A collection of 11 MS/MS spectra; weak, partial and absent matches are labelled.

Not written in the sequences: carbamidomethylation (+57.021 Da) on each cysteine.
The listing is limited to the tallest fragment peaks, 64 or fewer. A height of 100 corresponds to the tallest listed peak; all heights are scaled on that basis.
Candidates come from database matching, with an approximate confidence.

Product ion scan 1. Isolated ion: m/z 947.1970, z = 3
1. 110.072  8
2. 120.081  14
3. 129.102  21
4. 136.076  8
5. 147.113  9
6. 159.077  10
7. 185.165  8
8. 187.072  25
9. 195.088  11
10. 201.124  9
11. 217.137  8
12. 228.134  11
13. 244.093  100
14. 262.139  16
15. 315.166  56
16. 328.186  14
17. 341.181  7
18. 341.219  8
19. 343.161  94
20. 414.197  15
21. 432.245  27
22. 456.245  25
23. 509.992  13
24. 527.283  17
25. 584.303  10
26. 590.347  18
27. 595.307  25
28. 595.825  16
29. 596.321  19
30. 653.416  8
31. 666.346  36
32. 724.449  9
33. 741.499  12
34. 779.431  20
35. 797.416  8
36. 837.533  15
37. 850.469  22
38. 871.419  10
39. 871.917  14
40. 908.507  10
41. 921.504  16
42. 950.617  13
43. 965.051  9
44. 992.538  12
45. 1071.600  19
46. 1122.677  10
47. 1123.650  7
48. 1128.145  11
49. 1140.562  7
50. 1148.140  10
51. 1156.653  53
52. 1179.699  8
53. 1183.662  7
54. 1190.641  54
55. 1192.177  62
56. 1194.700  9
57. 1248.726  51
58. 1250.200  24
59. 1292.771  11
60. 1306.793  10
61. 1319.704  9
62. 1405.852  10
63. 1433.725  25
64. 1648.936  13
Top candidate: DAGVIAGLNVLRIINEPTAAAIAYGLDK isolated at M+1
Probability: 0.90
Modified residues: none | Calculated mass: 2837.5651 Da | Bond coverage: 22 of 27 | Organism: Homo sapiens
Ion assignments:
244.093,b_3
343.161,b_4
1192.177,y_23++
315.166,a_4
1190.641,y_12
1156.653,y_22++
666.346,y_6
432.245,y_4
456.245,b_5
1433.725,y_14
187.072,b_2
595.307,y_5
850.469,y_8
129.102,y_1-H2O
779.431,y_7
1071.600,y_20++
590.347,b_12++
527.283,b_6
921.504,y_9
262.139,y_2
595.825,y_12++
1648.936,b_16
992.538,y_10
228.134,LN internal
1128.145,y_21++
1292.771,b_13
1405.852,b_14
908.507,y_17++
159.077,a_2
584.303,b_7
1148.140,y_22-NH3++
965.051,y_18++
147.113,y_1
341.219,IIN internal
136.076,immonium Y
341.181,PTAA internal
1183.662,y_23-NH3++

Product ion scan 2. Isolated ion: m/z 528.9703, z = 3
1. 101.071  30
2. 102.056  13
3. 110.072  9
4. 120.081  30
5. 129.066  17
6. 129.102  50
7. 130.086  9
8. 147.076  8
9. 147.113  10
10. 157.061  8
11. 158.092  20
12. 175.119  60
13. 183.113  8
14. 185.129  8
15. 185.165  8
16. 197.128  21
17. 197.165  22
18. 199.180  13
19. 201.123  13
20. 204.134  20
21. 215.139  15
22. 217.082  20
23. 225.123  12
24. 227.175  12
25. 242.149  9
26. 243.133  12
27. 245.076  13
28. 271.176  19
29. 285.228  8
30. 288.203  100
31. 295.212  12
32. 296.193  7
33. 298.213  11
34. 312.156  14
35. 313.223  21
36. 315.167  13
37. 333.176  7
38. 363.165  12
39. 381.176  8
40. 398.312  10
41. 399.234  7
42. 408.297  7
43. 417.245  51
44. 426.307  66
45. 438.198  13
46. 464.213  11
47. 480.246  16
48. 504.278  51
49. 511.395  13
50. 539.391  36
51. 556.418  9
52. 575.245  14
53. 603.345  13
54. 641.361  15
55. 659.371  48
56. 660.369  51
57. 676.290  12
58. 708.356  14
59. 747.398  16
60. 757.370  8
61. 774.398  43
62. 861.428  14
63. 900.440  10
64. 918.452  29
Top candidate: KALLLQGSN(deam)EIEIR
Probability: 0.99
Modified residues: deamidation on N9 | Calculated mass: 1583.8883 Da | Bond coverage: 10 of 13 | Organism: Homo sapiens
Ion assignments:
288.203,y_2
426.307,b_4
175.119,y_1
417.245,y_3
659.371,y_5
774.398,y_6
539.391,b_5
101.071,immonium Q
918.452,y_8
313.223,b_3
158.092,y_1-NH3
217.082,N(deam)E-CO internal
271.176,y_2-NH3
215.139,EI-CO internal
641.361,y_5-H2O
861.428,y_7
245.076,N(deam)E internal
199.180,LL-CO internal
511.395,a_5
102.056,immonium E
295.212,b_3-H2O
243.133,EI internal
225.123,EI-H2O internal
227.175,LL internal
298.213,ALL internal
398.312,a_4
900.440,y_8-H2O
242.149,LQ internal
185.129,AL internal
285.228,a_3
757.370,y_6-NH3
183.113,b_2-NH3
296.193,b_3-NH3
408.297,b_4-H2O
399.234,y_3-H2O

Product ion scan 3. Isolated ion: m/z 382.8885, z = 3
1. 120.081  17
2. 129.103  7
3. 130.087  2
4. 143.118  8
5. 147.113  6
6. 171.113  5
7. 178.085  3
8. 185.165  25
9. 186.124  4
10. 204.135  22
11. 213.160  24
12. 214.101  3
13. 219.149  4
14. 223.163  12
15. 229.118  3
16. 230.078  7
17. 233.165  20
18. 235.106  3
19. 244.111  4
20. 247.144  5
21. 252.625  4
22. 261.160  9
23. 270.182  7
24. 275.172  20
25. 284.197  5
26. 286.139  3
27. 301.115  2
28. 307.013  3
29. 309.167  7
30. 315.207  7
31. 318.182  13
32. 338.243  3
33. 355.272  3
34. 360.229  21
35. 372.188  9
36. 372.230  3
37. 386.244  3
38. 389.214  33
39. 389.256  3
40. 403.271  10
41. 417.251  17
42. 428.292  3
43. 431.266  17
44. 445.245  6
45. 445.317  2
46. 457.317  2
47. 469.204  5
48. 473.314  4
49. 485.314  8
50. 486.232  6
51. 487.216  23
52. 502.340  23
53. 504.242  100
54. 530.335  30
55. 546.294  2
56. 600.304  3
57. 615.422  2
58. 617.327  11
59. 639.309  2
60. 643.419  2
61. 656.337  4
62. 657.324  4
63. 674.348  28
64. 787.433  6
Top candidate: LVFLGLDNAGK
Probability: 0.99
Modified residues: none | Calculated mass: 1145.6445 Da | Bond coverage: 9 of 10
Ion assignments:
504.242,y_5
389.214,y_4
530.335,b_5
674.348,y_7
185.165,a_2
213.160,b_2
487.216,y_5-NH3
502.340,a_5
204.135,y_2
360.229,b_3
275.172,y_3
233.165,FL-CO internal
417.251,VFLG internal
120.081,immonium F
431.266,FLGL internal
318.182,FLG internal
617.327,y_6
261.160,FL internal
372.188,y_4-NH3
143.118,LG-CO internal
230.078,DN internal
309.167,y_6++
129.103,y_1-H2O
486.232,y_5-H2O
147.113,y_1
787.433,y_8
247.144,VF internal
171.113,LG internal
284.197,LGL internal
244.111,y_5-NH3++
657.324,y_7-NH3
219.149,VF-CO internal
473.314,b_4
656.337,y_7-H2O
252.625,y_5++
186.124,y_2-H2O
286.139,GLD internal
229.118,LD internal
600.304,y_6-NH3
445.317,a_4
643.419,b_6
130.087,y_1-NH3
301.115,DNA internal
615.422,a_6

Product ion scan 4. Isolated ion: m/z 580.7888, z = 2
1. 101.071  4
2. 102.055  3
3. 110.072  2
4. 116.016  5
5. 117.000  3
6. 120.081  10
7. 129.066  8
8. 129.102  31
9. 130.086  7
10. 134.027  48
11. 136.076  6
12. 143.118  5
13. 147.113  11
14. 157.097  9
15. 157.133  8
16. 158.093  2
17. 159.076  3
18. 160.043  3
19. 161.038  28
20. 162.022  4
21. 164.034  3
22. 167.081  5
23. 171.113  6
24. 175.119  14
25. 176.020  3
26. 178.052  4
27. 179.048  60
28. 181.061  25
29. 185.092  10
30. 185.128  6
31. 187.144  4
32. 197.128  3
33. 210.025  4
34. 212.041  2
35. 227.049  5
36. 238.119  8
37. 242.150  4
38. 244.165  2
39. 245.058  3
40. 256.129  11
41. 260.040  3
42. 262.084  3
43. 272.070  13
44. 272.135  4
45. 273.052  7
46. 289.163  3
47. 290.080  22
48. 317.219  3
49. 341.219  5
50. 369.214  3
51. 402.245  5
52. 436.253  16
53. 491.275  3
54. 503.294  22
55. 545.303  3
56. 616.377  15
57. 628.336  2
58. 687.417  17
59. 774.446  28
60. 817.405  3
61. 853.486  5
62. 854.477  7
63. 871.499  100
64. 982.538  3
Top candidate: CQ(deam)PSAITLNR
Probability: 0.99
Modified residues: deamidation on Q2 | Calculated mass: 1159.5656 Da | Bond coverage: 8 of 9 | Organism: Homo sapiens
Ion assignments:
871.499,y_8
774.446,y_7
290.080,b_2
503.294,y_4
687.417,y_6
436.253,y_8++
616.377,y_5
175.119,y_1
272.070,b_2-H2O
256.129,PSA internal
185.092,PS internal
157.097,PS-CO internal
157.133,AI-CO internal
238.119,PSA-H2O internal
273.052,b_2-NH3
854.477,y_8-NH3
185.128,AI internal
167.081,PS-H2O internal
402.245,y_3
853.486,y_8-H2O
272.135,y_2-NH3
159.076,SA internal
289.163,y_2
262.084,a_2
369.214,PSAI internal
982.538,y_9-H2O
158.093,y_1-NH3

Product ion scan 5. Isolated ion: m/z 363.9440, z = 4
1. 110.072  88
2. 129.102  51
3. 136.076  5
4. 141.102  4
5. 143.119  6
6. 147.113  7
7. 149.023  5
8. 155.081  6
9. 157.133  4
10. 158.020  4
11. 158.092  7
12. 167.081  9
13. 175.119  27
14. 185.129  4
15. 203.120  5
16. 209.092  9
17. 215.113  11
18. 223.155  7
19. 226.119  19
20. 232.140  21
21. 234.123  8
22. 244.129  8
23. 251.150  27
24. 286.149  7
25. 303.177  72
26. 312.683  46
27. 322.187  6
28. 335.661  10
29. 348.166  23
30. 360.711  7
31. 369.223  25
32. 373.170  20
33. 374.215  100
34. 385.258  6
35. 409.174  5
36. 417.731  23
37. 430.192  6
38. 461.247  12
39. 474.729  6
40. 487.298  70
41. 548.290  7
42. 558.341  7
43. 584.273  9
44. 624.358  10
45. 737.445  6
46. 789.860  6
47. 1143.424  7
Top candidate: DKEGNTALHLAAGR
Probability: 0.98
Modified residues: none | Calculated mass: 1451.7481 Da | Bond coverage: 10 of 13 | Organism: Homo sapiens
Ion assignments:
374.215,y_4
110.072,immonium H
303.177,y_3
487.298,y_5
312.683,y_6++
175.119,y_1
251.150,LH internal
369.223,y_7++
232.140,y_2
373.170,b_3
226.119,b_2-H2O
215.113,y_2-NH3
624.358,y_6
244.129,b_2
223.155,LH-CO internal
286.149,y_3-NH3
360.711,y_7-NH3++
158.092,y_1-NH3
474.729,b_9-H2O++
322.187,ALH internal
430.192,b_4
737.445,y_7
185.129,AL internal
157.133,AL-CO internal

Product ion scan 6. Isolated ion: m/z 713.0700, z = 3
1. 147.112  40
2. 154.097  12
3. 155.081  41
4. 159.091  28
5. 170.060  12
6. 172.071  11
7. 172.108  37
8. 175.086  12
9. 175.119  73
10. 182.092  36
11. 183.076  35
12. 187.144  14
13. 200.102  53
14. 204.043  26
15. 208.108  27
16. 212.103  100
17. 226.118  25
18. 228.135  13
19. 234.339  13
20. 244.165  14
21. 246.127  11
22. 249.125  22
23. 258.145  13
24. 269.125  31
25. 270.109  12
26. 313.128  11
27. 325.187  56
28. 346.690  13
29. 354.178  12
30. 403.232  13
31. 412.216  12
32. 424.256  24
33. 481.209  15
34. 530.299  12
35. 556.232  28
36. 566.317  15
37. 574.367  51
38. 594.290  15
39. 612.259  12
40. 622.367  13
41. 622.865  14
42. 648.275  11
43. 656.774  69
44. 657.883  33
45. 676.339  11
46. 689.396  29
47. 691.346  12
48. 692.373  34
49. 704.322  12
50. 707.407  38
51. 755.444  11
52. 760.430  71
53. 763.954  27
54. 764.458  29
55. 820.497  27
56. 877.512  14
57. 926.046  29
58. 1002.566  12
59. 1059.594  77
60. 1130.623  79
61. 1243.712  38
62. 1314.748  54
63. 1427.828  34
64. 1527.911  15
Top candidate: QASPNIVIALAGNKADLASKR
Probability: 0.90
Modified residues: none | Calculated mass: 2136.2015 Da | Bond coverage: 15 of 20 | Organism: Homo sapiens
Ion assignments:
212.103,PN internal
1130.623,y_11
1059.594,y_10
175.119,y_1
760.430,y_7
325.187,PNI internal
1314.748,y_13
200.102,b_2
574.367,y_5
707.407,precursor-NH3+++
1243.712,y_12
172.108,a_2
182.092,b_2-H2O
183.076,b_2-NH3
692.373,b_7-H2O
1427.828,y_14
657.883,y_13++
269.125,b_3-H2O
926.046,y_18++
764.458,y_15++ iso1
689.396,y_6
820.497,y_16++
763.954,y_15++
424.256,PNIV internal
594.290,b_6-NH3
481.209,b_5-NH3
877.512,y_17++
622.865,y_12++ iso1
228.135,NI internal
622.367,y_12++
1002.566,y_9
412.216,SPNI internal
530.299,y_10++
270.109,b_3-NH3
172.071,GN internal
755.444,y_15-NH3++

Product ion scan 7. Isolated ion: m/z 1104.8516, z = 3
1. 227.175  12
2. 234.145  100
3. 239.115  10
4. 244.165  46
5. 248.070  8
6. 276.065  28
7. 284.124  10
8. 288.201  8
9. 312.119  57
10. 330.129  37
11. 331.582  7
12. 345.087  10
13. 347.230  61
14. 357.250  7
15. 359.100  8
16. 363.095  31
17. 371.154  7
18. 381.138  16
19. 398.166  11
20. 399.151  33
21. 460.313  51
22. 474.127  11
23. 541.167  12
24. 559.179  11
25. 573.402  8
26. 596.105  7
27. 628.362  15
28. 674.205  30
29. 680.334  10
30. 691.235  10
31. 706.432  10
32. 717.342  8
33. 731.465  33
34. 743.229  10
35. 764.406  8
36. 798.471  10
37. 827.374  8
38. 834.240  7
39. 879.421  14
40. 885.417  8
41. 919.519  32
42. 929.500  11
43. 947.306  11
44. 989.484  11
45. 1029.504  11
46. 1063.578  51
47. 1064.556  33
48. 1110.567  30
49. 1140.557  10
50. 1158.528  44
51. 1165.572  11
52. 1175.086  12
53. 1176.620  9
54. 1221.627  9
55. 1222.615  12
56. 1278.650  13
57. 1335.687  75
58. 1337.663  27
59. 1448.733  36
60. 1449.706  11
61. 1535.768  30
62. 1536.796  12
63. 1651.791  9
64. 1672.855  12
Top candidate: EAESCDCLQGFQLTHSLGGGTGSGMGTLLLSK isolated at M+1
Probability: 0.80
Not ruled out: EAESCDCLQGFQ(deam)LTHSLGGGTGSGMGTLLLSK (0.05); EAESCDCLQGFQ(deam)LTHSLGGGTGSGMGTLLISK (0.05)
Ion assignments for the first candidate:
234.145,y_2
1335.687,y_15
347.230,y_3
312.119,b_3-H2O
1063.578,y_11
460.313,y_4
330.129,b_3
399.151,b_4-H2O
731.465,y_7
919.519,y_9
363.095,SCD internal
674.205,b_6-H2O
276.065,CD internal
1278.650,y_14
227.175,LL internal
1672.855,y_18
559.179,b_5-H2O
947.306,b_8-H2O
1165.572,y_24-NH3++
345.087,SCD-H2O internal
239.115,TH internal
1221.627,y_13
248.070,SC internal
573.402,y_5
834.240,b_7-H2O

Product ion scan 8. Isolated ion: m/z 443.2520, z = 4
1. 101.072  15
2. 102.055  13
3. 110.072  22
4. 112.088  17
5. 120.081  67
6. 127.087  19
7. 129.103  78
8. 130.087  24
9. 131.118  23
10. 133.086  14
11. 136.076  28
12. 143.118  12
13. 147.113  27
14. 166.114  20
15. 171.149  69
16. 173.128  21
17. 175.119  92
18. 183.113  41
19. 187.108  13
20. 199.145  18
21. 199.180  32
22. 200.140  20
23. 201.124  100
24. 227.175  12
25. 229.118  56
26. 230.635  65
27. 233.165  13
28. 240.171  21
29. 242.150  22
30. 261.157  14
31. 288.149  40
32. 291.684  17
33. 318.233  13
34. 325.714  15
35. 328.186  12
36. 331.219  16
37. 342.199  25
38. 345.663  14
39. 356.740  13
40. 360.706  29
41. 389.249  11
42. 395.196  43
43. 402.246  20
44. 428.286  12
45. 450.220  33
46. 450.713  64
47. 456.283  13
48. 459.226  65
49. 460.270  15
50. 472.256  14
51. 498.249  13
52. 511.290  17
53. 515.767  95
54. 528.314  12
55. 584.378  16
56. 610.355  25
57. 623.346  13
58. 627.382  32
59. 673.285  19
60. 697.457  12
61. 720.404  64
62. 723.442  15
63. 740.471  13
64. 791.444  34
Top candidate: (carb)-KLKDVLLQVDDERR
Probability: 0.99
Modified residues: carbamylation on the N-terminus | Calculated mass: 1768.9795 Da | Bond coverage: 10 of 13 | Organism: Homo sapiens
Ion assignments:
515.767,y_8++
175.119,y_1
459.226,y_7++
230.635,y_3++
450.713,y_7-NH3++
395.196,y_6++
288.149,y_4++
450.220,y_7-H2O++
627.382,b_5
199.180,LL-CO internal
610.355,b_5-NH3
242.150,LQ internal
166.114,y_2++
673.285,y_5-NH3
112.088,immonium R-NH3
511.290,b_4-NH3
331.219,y_2
723.442,b_6-NH3
101.072,immonium Q
345.663,y_5++
456.283,LKDV internal
740.471,b_6
102.055,immonium E
328.186,DVL internal
227.175,LL internal
528.314,b_4

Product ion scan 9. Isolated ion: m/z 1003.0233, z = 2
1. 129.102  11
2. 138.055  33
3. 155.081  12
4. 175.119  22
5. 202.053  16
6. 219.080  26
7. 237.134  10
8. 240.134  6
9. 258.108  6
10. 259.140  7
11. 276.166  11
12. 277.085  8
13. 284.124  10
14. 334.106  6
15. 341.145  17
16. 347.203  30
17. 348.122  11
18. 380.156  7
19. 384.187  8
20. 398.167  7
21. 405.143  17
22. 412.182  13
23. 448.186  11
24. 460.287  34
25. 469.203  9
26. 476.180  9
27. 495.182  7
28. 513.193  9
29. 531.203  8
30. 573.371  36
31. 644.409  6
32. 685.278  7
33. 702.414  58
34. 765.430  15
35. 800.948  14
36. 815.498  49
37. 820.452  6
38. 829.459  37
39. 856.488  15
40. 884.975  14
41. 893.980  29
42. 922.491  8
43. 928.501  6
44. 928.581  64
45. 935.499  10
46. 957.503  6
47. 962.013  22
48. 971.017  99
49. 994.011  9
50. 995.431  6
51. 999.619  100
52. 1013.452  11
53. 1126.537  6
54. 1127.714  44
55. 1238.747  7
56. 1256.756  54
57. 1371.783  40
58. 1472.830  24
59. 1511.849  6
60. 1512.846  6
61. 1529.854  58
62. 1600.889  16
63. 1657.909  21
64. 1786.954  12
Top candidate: AM(ox)EGAGTDEKALIEILATR
Probability: 0.99
Modified residues: oxidation on M2 | Calculated mass: 2004.0198 Da | Bond coverage: 17 of 18 | Organism: Homo sapiens
Ion assignments:
999.619,y_9
971.017,precursor-CH4SO++
928.581,y_8
1529.854,y_14
702.414,y_6
1256.756,y_11
815.498,y_7
1127.714,y_10
1371.783,y_12
829.459,y_16++
573.371,y_5
460.287,y_4
347.203,y_3
893.980,y_17++
219.080,b_2
1472.830,y_13
175.119,y_1
1657.909,y_16
405.143,b_4
341.145,b_4-CH4SO
1600.889,y_15
765.430,y_14++
800.948,y_15++
884.975,y_17-H2O++
412.182,b_5-CH4SO
1786.954,y_17
155.081,b_2-CH4SO
348.122,b_3
1013.452,b_11-CH4SO
276.166,y_2
448.186,a_5
284.124,b_3-CH4SO
994.011,precursor-H2O++
469.203,b_6-CH4SO
476.180,b_5
277.085,M(ox)E internal
685.278,b_8-CH4SO
259.140,y_2-NH3
1238.747,y_11-H2O
258.108,EGA internal
1126.537,b_12-CH4SO
334.106,M(ox)EG internal
1512.846,y_14-H2O iso1
820.452,y_16-H2O++
1511.849,y_14-H2O

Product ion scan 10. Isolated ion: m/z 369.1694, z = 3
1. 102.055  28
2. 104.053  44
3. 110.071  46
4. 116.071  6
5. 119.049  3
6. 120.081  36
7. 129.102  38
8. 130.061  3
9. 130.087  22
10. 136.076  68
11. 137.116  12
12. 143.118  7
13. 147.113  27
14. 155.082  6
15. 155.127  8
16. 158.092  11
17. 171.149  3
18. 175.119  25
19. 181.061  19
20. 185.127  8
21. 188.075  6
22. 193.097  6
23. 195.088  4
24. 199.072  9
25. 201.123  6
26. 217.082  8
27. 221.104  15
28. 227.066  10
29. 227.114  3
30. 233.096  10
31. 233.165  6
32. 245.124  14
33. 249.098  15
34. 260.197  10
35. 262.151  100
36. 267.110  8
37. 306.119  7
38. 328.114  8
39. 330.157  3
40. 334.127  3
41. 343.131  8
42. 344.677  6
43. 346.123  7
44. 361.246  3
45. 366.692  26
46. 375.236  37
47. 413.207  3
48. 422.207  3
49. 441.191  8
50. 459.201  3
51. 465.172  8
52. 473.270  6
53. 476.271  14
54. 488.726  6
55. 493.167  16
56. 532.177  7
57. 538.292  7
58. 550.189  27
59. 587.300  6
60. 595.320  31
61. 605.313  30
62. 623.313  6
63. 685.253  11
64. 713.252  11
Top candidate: Q(deam)DEHGYISR
Probability: 0.99
Modified residues: deamidation on Q1 | Calculated mass: 1104.4836 Da | Bond coverage: 6 of 8 | Organism: Homo sapiens
Ion assignments:
262.151,y_2
136.076,immonium Y
110.071,immonium H
375.236,y_3
595.320,y_5
102.055,a_1
550.189,b_5-H2O
366.692,y_6++
175.119,y_1
493.167,b_4-H2O
249.098,EH-H2O internal
245.124,y_2-NH3
158.092,y_1-NH3
713.252,b_6-H2O
227.066,b_2-H2O
267.110,EH internal
217.082,a_2
346.123,a_3
488.726,y_8++
201.123,IS internal
195.088,HG internal
422.207,y_7-H2O++

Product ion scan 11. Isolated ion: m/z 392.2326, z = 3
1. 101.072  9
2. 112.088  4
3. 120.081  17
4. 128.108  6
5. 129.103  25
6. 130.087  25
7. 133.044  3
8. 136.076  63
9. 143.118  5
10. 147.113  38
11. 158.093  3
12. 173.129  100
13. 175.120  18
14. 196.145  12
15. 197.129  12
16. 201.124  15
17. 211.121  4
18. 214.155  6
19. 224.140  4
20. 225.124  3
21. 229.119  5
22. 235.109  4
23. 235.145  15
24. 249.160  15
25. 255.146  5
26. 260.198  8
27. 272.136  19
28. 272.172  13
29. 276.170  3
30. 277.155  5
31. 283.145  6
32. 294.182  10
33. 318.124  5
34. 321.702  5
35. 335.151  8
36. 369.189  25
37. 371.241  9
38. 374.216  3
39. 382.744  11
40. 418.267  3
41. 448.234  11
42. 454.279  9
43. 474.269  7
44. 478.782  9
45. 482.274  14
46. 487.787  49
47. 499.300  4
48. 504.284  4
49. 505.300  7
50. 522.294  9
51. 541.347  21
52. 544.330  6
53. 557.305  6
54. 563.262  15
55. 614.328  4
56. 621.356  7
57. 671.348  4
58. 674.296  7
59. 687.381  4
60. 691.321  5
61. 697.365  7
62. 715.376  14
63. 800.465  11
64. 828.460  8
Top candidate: SLARELSGTIK
Probability: 0.99
Modified residues: none | Calculated mass: 1173.6717 Da | Bond coverage: 8 of 10 | Organism: Homo sapiens
Ion assignments:
173.129,a_2
487.787,y_9++
147.113,y_1
129.103,y_1-H2O
130.087,y_1-NH3
201.124,b_2
478.782,y_9-H2O++
260.198,y_2
505.300,y_5
557.305,b_5
544.330,y_10++
112.088,immonium R-NH3
418.267,y_4
374.216,y_7++

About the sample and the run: The sample is from Homo sapiens. Proteolysis: trypsin. Fragmentation technique: HCD.